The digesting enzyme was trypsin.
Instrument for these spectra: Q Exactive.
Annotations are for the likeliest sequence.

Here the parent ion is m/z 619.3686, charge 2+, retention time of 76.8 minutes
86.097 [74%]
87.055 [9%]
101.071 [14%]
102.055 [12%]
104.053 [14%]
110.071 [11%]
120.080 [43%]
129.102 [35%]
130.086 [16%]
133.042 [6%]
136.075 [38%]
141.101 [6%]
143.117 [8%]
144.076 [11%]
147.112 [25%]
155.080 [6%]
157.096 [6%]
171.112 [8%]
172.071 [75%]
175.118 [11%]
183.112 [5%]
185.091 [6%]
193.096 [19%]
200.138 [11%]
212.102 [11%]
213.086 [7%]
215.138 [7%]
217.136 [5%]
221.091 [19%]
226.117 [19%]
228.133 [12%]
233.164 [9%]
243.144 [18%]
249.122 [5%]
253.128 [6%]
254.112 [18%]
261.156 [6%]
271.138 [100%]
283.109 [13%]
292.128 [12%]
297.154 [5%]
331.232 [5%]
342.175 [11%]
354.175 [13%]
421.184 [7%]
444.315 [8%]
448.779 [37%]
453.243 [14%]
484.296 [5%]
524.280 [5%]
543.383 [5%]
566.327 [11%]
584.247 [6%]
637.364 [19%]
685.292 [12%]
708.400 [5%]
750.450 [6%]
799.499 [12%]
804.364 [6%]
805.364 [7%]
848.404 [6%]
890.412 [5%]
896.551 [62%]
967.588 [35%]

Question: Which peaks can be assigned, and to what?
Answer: [(147.112, "y1"), (331.232, "y3"), (444.315, "y4"), (543.383, "y5"), (799.499, "y8"), (896.551, "y9"), (448.779, "y9²⁺"), (967.588, "y10"), (484.296, "y10²⁺"), (172.071, "b2"), (271.138, "b3"), (342.175, "b4"), (129.102, "y1-H2O"), (130.086, "y1-NH3"), (253.128, "b3-H2O"), (254.112, "b3-NH3"), (87.055, "a1"), (144.076, "a2"), (243.144, "a3"), (143.117, "int(VA-CO)"), (155.080, "int(PG)"), (157.096, "int(GV)"), (171.112, "int(VA)"), (200.138, "int(QV-CO)"), (226.117, "int(APG)"), (228.133, "int(QV)"), (297.154, "int(APGA)"), (354.175, "int(PGAQ)"), (453.243, "int(PGAQV)"), (566.327, "int(PGAQVL)"), (86.097, "Imm-L/I"), (101.071, "Imm-Q")]

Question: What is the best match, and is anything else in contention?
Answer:
1. NGVAPGAQVLALK [0.99]